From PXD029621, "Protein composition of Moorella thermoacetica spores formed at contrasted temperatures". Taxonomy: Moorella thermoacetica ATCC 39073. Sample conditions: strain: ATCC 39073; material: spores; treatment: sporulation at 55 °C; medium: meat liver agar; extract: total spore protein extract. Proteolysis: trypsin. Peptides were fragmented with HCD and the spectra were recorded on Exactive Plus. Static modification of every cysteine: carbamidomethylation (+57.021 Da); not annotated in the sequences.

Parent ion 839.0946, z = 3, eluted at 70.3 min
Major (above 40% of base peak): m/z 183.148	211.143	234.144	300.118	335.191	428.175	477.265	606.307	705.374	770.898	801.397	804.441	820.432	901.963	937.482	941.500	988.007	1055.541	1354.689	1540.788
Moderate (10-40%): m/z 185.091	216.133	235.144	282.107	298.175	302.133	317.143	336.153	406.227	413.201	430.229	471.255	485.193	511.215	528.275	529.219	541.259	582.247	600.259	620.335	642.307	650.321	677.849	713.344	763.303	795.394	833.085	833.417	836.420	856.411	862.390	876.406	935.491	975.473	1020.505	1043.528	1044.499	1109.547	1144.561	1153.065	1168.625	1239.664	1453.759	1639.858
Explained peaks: 234.144 y2, 335.191 y3, 406.227 y4, 477.265 y5, 606.307 y6, 705.374 y7, 804.441 y8, 941.500 y9, 471.255 y9(2+), 1055.541 y10, 528.275 y10(2+), 1168.625 y11, 1239.664 y12, 620.335 y12(2+), 1354.689 y13, 677.849 y13(2+), 1453.759 y14, 1540.788 y15, 770.898 y15(2+), 1639.858 y16, 820.432 y16(2+), 901.963 y17(2+), 937.482 y18(2+), 988.007 y19(2+), 1109.547 y21(2+), 1153.065 y22(2+), 801.397 y23(3+), 211.143 b2, 298.175 b3, 413.201 b4, 541.259 b5, 642.307 b6, 713.344 b7, 876.406 b8, 975.473 b9, 856.411 b16(2+), 216.133 y2-H2O, 1043.528 y20-NH3(2+), 1044.499 b10-H2O, 183.148 a2, 833.085 precursor-H2O(3+), 833.417 precursor-NH3(3+), 185.091 int PS, 282.107 int PSD-H2O, 300.118 int PSD, 302.133 int SVD, 336.153 int TAY, 428.175 int PSDQ, 529.219 int PSDQT, 600.259 int PSDQTA
Proposed peptide: LPSDQTAYVSVDALNHVVEAATSK, 99%
PTMs: none
Chemical formula: C109H175N29O39
Monoisotopic mass: 2514.2602 Da
Error: +0.7 ppm
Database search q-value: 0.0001
Observed mass: 2514.262 Da
Residues the ladder does not order: S23-K24